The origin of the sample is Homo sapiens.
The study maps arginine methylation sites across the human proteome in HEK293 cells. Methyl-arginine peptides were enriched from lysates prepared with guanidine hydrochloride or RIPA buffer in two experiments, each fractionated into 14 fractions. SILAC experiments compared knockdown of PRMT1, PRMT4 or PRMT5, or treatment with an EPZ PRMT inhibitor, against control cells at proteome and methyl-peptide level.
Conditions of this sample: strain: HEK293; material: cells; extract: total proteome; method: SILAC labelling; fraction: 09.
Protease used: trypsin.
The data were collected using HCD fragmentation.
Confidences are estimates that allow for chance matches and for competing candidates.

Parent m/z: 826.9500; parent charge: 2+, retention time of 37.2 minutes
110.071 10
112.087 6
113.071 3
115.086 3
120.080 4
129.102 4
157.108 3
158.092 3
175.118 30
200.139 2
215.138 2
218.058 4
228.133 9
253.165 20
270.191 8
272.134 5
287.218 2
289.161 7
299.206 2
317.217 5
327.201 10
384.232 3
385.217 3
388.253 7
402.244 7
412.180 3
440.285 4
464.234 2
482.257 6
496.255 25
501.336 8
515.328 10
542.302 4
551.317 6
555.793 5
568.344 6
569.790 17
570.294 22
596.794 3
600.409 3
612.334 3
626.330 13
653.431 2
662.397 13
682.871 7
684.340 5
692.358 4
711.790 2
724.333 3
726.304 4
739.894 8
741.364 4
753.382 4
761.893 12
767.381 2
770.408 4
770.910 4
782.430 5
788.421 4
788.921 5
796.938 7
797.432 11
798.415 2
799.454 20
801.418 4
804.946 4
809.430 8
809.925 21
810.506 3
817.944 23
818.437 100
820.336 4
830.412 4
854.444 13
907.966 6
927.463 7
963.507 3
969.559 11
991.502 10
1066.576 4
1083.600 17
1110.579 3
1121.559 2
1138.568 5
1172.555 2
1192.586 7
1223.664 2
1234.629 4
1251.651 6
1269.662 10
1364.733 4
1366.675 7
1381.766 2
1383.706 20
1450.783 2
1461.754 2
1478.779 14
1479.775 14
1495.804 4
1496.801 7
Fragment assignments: y_1 at 175.118, y_2 at 289.161, y_3 at 402.244, y_4 at 515.328, y_5 at 662.397, y_6 at 799.454, y_8 at 969.559, y_9 at 1083.600, y_9++ at 542.302, y_11 at 1269.662, y_12 at 1383.706, y_12++ at 692.358, y_13++ at 770.408, b_2 at 270.191, b_3 at 384.232, b_5 at 570.294, b_6 at 684.340, b_7 at 741.364, b_8 at 854.444, b_9 at 991.502, b_9++ at 496.255, b_10 at 1138.568, b_10++ at 569.790, b_11 at 1251.651, b_11++ at 626.330, b_12 at 1364.733, b_12++ at 682.871, b_13 at 1478.779, b_13++ at 739.894, y_1-H2O at 157.108, y_1-NH3 at 158.092, y_2-NH3 at 272.134, y_3-NH3 at 385.217, y_6-NH3 at 782.430, y_9-NH3 at 1066.576, y_12-NH3 at 1366.675, y_13-NH3++ at 761.893, b_2-NH3 at 253.165, b_7-NH3 at 724.333, b_11-NH3 at 1234.629, b_13-NH3 at 1461.754, a_9 at 963.507, a_10 at 1110.579, a_11 at 1223.664, a_13 at 1450.783, prec-H2O++ at 817.944, prec-NH3++ at 818.437, int LN-CO at 200.139, int LN at 228.133, immonium H at 110.071, immonium R-NH3 at 112.087, immonium F at 120.080, y_13++ 13C at 770.910, b_13 13C at 1479.775
Proposed peptides: {"IRNGENGIHFLLNR": "high"}
Molecular formula: C72H117N25O20
Monoisotopic mass: 1651.8907 Da
Precursor error: -3.2 ppm
Intensity explained: 72%
Organism: Homo sapiens
Observed mass: 1651.885 Da
Residues the ladder does not order: G4-E5